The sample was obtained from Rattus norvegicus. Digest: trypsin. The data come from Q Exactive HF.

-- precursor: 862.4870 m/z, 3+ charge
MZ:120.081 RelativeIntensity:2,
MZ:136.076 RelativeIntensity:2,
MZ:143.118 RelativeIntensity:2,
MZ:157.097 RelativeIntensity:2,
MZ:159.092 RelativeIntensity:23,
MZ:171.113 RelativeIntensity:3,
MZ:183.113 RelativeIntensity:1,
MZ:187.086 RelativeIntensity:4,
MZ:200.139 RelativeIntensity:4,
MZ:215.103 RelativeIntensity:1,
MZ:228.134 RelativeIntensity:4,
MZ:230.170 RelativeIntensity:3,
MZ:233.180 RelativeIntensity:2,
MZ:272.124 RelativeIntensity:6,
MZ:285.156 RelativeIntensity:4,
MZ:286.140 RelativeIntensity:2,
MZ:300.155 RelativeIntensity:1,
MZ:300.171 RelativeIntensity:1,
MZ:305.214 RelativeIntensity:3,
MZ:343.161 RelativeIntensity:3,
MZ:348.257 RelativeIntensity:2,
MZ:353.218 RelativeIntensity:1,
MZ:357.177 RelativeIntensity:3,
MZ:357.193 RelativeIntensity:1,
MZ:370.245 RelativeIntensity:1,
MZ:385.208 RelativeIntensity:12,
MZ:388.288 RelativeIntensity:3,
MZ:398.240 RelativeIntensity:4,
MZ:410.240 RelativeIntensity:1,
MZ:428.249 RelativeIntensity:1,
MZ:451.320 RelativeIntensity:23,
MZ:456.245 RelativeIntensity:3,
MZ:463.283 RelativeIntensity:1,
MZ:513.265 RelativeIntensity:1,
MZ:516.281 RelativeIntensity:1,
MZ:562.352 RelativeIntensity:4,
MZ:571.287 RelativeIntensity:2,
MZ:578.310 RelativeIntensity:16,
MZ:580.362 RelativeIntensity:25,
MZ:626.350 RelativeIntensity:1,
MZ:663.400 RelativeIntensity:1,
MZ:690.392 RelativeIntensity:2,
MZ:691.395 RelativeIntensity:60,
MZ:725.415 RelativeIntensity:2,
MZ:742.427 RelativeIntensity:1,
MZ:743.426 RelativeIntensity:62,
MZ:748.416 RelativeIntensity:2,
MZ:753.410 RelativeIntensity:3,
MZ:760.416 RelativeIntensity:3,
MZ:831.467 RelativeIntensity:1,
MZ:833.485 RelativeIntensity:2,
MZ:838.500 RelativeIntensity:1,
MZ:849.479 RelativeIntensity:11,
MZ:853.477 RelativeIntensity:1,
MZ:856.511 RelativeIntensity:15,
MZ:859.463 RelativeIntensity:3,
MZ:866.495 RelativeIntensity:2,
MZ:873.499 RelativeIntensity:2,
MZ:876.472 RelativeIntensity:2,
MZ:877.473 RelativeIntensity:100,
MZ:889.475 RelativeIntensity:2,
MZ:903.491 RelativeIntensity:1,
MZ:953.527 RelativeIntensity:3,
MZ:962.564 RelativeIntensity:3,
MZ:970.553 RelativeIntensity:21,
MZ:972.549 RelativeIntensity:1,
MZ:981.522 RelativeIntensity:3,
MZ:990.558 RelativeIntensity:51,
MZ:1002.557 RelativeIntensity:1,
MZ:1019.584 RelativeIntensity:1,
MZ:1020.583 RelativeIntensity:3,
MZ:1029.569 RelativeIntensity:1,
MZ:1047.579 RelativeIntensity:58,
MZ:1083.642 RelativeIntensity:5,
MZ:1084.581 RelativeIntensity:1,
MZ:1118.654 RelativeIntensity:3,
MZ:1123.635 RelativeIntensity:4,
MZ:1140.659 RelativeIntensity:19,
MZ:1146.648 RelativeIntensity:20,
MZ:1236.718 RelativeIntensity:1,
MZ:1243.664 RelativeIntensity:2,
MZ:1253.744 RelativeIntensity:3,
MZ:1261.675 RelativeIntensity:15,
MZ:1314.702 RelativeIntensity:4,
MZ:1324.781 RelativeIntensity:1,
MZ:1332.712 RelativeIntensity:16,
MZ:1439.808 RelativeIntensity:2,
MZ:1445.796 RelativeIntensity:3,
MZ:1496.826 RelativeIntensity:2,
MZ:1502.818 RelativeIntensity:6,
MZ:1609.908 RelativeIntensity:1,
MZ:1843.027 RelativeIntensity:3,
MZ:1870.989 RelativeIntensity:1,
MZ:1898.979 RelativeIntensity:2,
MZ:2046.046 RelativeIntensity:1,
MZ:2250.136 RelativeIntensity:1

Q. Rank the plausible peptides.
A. (tmtpro)-GTDLWLGVDALGLNIYEK(tmtpro) 99%

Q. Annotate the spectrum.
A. {"immonium Y": 136.076, "internal LG-CO": 143.118, "internal GV": 157.097, "immonium W": 159.092, "internal LG": 171.113, "internal LN-CO": 200.139, "internal VD": 215.103, "internal LN": 228.134, "internal GVD": 272.124, "internal GLN": 285.156, "internal VDA": 286.140, "internal DAL": 300.155, "internal LW": 300.171, "tag ion": 305.214, "internal GVDA": 343.161, "internal DALG": 357.177, "internal WLG": 357.193, "internal LGVD": 385.208, "internal LGLN": 398.240, "y1": 451.320, "b2": 463.283, "y2-H2O": 562.352, "b3": 578.310, "y2": 580.362, "a4": 663.400, "b4": 691.395, "y3-H2O": 725.415, "y3": 743.426, "y4-H2O": 838.500, "a5": 849.479, "y4": 856.511, "b5-H2O": 859.463, "b5": 877.473, "y5-NH3": 953.527, "a6": 962.564, "y5": 970.553, "b6-H2O": 972.549, "b6": 990.558, "a7": 1019.584, "b7-H2O": 1029.569, "b7": 1047.579, "y6": 1083.642, "a8": 1118.654, "y7-NH3": 1123.635, "y7": 1140.659, "b8": 1146.648, "y8-NH3": 1236.718, "b9-H2O": 1243.664, "y8": 1253.744, "b9": 1261.675, "b10-H2O": 1314.702, "y9": 1324.781, "b10": 1332.712, "y10": 1439.808, "b11": 1445.796, "b12": 1502.818, "b15": 1843.027}

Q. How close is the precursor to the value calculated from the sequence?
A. Calc. m/z 862.4872, error -0.2 ppm.

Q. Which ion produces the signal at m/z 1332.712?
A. The signal at m/z 1332.712 corresponds to b10, namely the first 10 residues (GTDLWLGVDA), charge 1+.

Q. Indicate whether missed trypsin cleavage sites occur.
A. None.